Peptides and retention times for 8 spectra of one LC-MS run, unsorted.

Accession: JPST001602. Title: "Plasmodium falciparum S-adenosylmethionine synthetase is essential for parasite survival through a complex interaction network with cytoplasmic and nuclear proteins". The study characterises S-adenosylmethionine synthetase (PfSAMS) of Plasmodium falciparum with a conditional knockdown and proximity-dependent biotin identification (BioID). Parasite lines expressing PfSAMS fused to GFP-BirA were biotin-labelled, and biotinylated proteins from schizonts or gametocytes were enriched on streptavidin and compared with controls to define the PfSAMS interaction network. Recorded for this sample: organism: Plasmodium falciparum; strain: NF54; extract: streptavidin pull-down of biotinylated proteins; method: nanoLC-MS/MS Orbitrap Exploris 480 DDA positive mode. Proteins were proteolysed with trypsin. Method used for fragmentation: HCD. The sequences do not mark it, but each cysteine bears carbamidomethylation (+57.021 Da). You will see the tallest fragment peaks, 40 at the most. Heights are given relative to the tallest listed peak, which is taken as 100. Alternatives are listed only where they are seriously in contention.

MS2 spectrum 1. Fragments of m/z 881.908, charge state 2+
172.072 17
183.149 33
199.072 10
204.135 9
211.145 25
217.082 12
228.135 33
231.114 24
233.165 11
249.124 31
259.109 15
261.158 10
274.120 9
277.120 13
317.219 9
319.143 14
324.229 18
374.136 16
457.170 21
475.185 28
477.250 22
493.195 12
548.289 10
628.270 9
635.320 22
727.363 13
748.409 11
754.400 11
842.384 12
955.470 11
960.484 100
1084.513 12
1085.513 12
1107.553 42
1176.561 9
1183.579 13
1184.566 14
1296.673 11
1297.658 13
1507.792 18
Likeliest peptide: EFDTYFPDISACLGK
Match probability: 99%
Assigned peaks: int DT-H2O 199.072; y2 204.135; int DT 217.082; a2 249.124; b2-H2O 259.109; int CL 274.120; b2 277.120; y3 317.219; b3-H2O 374.136; b4-H2O 475.185; y4 477.250; b4 493.195; y5 548.289; y6 635.320; y7 748.409; y9 960.484; y10 1107.553
Elution time: 37.9 minutes

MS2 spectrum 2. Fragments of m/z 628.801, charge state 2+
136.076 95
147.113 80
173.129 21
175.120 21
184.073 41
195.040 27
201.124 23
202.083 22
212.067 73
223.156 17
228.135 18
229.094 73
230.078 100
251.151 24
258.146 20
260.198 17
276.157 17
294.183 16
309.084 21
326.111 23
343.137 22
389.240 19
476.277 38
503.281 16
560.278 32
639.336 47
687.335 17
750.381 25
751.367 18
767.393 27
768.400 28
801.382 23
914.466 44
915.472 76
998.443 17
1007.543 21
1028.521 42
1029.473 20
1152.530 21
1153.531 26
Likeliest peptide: NNNFQYSLEK
Match probability: 99%
Assigned peaks: Imm-Y 136.076; y1 147.113; int SL-CO 173.129; int SL 201.124; b2-NH3 212.067; b2 229.094; y2-H2O 258.146; y2 276.157; b3-NH3 326.111; b3 343.137; y3 389.240; y4 476.277; y5 639.336; y6 767.393; y7 914.466
Elution time: 22.8 minutes

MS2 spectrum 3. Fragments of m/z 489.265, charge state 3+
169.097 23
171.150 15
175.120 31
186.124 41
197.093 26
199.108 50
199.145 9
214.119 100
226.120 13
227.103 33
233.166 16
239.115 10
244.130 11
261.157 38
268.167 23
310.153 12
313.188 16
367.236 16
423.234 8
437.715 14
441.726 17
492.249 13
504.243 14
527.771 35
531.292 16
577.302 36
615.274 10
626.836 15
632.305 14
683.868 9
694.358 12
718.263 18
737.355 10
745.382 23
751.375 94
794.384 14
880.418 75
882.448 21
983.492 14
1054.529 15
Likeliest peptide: VNVVATHLQAGDNK
Match probability: 99%
Assigned peaks: int VV-CO 171.150; a2 186.124; b2-NH3 197.093; int VV 199.145; b2 214.119; int TH 239.115; y2-NH3 244.130; y2 261.157; int ATH 310.153; b3 313.188; int ATHL 423.234; y8++ 441.726; y9++ 492.249; y5 504.243; y10++ 527.771; y11++ 577.302; y6-NH3 615.274; y12++ 626.836; y6 632.305; y7 745.382; y8 882.448; y9 983.492; y10 1054.529
Elution time: 20.0 minutes

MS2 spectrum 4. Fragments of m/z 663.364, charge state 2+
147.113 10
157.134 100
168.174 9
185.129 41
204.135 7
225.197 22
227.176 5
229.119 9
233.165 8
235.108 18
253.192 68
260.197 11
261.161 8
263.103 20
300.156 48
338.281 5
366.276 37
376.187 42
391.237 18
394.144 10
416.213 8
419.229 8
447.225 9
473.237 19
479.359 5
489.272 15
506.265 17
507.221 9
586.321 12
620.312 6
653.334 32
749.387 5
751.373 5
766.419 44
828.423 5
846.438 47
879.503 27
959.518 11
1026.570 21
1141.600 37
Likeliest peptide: ALDFLLFDMLK
Match probability: 99%
Assigned peaks: y1 147.113; a2 157.134; b2 185.129; int LL 227.176; int LD 229.119; int FL-CO 233.165; int DF-CO 235.108; y2 260.197; int FL 261.161; int DF 263.103; b3 300.156; int LDF 376.187; y3 391.237; int FDM 394.144; a4 419.229; b4 447.225; int LDFL 489.272; y4 506.265; y5 653.334; y6-NH3 749.387; y6 766.419; y7 879.503; y8 1026.570; y9 1141.600
Elution time: 48.1 minutes

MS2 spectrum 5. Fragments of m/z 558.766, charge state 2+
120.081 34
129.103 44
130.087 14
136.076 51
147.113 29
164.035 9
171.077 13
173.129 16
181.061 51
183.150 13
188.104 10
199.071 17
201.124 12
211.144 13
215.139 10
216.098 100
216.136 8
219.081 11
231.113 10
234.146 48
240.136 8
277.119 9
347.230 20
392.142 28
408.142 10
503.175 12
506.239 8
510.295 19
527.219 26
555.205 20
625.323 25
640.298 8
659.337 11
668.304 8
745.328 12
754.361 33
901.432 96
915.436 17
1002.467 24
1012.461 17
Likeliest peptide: SQFEDYISK
Match probability: 99%
Assigned peaks: Imm-F 120.081; y1-H2O 129.103; y1-NH3 130.087; Imm-Y 136.076; y1 147.113; int IS-CO 173.129; a2 188.104; b2-NH3 199.071; int IS 201.124; b2 216.098; y2-H2O 216.136; y2 234.146; int FE 277.119; y3 347.230; int EDY 408.142; y8-H2O++ 506.239; y4 510.295; y5 625.323; y6 754.361; y7 901.432; y8-NH3 1012.461
Elution time: 23.6 minutes

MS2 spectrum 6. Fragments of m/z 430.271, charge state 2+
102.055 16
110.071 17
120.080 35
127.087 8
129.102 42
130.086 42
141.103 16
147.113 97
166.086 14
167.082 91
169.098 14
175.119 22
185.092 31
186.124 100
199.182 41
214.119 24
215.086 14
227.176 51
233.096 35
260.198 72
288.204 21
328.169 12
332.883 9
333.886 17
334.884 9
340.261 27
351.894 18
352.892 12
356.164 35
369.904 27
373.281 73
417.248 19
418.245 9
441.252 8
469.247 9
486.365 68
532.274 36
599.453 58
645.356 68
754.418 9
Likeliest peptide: EMLLLIK
Match probability: 99%
Assigned peaks: a1 102.055; y1-H2O 129.102; y1-NH3 130.086; y1 147.113; a2 233.096; y2 260.198; int LLL 340.261; b3-H2O 356.164; y3 373.281; b4-H2O 469.247; y4 486.365; y5 599.453
Elution time: 34.6 minutes

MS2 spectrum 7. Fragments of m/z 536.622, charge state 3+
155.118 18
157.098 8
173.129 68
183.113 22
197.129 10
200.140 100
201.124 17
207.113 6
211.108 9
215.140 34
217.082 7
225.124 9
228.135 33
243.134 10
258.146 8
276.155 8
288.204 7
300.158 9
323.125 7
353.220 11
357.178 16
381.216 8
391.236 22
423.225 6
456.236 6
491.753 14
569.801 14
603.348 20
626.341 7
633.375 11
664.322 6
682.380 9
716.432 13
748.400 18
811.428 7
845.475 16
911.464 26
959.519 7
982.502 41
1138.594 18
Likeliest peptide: NIEIGVAYDNKPFK
Match probability: 99%
Assigned peaks: int GV 157.098; a2 200.140; b2-NH3 211.108; int IE-CO 215.140; int IE-H2O 225.124; b2 228.135; int IE 243.134; int EIG 300.158; b3 357.178; y3 391.236; y7++ 456.236; y8++ 491.753; y10++ 569.801; y5 633.375; y6 748.400; y7 911.464; y8 982.502; y10 1138.594
Probably co-isolated: LNELSVELR/2 at m/z 536.81, with y2 288.204; y5 603.348; y6 716.432; y7 845.475; y8 959.519
Elution time: 27.9 minutes

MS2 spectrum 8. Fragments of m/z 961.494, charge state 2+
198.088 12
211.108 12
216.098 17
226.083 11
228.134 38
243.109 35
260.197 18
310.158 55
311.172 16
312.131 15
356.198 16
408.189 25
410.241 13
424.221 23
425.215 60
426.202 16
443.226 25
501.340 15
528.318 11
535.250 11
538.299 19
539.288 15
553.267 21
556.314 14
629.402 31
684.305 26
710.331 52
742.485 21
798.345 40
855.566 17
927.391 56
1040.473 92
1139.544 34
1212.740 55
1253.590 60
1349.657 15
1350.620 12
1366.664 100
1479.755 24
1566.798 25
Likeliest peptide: INQSILNVIENMENYK
Match probability: 99%
Assigned peaks: int QS-H2O 198.088; b2-NH3 211.108; int QS 216.098; b2 228.134; int NQ 243.109; b3 356.198; y3 424.221; b4-H2O 425.215; b4-NH3 426.202; b4 443.226; a5 528.318; y4-H2O 535.250; b5-H2O 538.299; b5-NH3 539.288; y4 553.267; b5 556.314; y5 684.305; y6 798.345; y7 927.391; y8 1040.473; y9 1139.544; y10 1253.590; y11-NH3 1349.657; y11 1366.664; y12 1479.755; y13 1566.798
Elution time: 42.8 minutes